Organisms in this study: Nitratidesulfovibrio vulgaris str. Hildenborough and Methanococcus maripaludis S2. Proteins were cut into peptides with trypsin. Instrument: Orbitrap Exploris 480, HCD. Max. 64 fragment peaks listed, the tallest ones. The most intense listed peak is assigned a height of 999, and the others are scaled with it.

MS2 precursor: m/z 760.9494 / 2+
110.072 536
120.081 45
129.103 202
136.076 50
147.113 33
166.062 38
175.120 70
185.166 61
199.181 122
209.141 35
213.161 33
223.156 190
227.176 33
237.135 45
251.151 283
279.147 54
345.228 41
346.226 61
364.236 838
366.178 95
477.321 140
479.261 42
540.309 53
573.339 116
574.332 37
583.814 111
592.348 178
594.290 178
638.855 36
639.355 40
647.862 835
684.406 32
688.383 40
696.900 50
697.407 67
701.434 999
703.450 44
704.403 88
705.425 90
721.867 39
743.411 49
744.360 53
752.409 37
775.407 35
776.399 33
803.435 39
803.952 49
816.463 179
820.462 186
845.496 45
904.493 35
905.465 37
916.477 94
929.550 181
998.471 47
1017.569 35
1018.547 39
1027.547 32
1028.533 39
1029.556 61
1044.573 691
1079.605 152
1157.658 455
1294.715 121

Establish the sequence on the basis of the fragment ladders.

Precursor m/z = 760.9494, charge = 2+, neutral mass = 1519.884 Da.

In the y series, reading runs from the C-terminus and begins at water plus a proton (19.018):
y1 147.113: +128.095 = K
y(n) 701.434: +554.321 = unidentified residues
y(n) 816.463: +115.029 = D
y(n) 929.550: +113.087 = L/I
y(n) 1044.573: +115.023 = D
y(n) 1157.658: +113.085 = L/I
y(n) 1294.715: +137.057 = H
Subtract the last y ion from the whole peptide (MH+): 226.18 = a gap consistent with L/I + L/I

b ladder (N-terminus first), start = proton (1.007):
b2 227.176: +226.169 = a gap consistent with L/I + L/I
b3 364.236: +137.060 = H
b4 477.321: +113.085 = L/I
b5 592.348: +115.027 = D
b6 705.425: +113.077 = L/I
b7 820.462: +115.037 = D

Sequence with mass gaps: (226.169 Da)HLDLD(554.321 Da)K. L = Leu or Ile.

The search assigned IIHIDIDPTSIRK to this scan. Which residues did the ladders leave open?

II accounts for the 226.169 gap (calc. 226.168).
PTSIR accounts for the 554.321 gap (calc. 554.318).
Total: 1519.872 Da calculated, 1519.884 Da from the precursor.

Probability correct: 99%
Annotated peaks:
701.434 → y6
364.236 → b3
647.862 → y11++
1044.573 → y9
110.072 → imm. H
1157.658 → y10
251.151 → int IH
129.103 → y1-H2O
223.156 → int IH-CO
820.462 → b7
929.550 → y8
816.463 → y7
592.348 → b5
477.321 → b4
199.181 → a2
1294.715 → y11
366.178 → int HID
705.425 → b6
704.403 → y12++
346.226 → b3-H2O
479.261 → int IHID
639.355 → y11-NH3++
574.332 → b5-H2O
638.855 → y11-H2O++
227.176 → b2
147.113 → y1
1027.547 → y9-NH3
684.406 → y6-NH3